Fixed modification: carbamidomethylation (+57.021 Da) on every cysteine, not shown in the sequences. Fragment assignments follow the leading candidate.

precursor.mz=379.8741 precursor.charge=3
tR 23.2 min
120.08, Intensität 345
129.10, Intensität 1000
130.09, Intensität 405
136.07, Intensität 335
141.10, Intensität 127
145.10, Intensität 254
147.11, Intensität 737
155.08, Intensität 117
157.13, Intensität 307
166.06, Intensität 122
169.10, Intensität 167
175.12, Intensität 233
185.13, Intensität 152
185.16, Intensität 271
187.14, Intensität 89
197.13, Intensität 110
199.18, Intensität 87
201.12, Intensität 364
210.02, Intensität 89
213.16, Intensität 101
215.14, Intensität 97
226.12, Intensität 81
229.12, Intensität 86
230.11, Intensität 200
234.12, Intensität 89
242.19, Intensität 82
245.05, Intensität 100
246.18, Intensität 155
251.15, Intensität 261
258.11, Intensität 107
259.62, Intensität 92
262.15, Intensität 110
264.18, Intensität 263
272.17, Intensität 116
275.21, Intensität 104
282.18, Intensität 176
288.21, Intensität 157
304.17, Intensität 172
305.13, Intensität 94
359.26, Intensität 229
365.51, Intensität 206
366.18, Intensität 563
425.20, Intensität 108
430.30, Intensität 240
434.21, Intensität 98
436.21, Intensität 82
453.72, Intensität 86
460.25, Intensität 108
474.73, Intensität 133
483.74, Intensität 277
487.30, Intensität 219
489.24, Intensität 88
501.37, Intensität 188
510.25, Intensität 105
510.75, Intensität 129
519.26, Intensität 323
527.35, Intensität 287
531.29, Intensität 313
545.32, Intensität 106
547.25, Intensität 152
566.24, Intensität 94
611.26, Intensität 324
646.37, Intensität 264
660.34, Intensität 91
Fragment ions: [(147.11, "y1"), (246.18, "y2"), (359.26, "y3"), (430.30, "y4"), (527.35, "y5"), (264.18, "y5^2+"), (251.15, "b2"), (366.18, "b3"), (611.26, "b5"), (129.10, "y1-18"), (130.09, "y1-17"), (282.18, "int. PAL")]
Peptide: LHDMNPALVK (confidence 99%)
Mods: none | Monoisotopic mass: 1136.6012 Da | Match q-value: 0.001 | Protein: AP complex subunit beta (apb-1, Q9N4F3) | Observed mass: 1136.600 Da

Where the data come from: Material from Caenorhabditis elegans was analysed. Cleavage enzyme: trypsin. These are HCD spectra acquired on Orbitrap Exploris 480.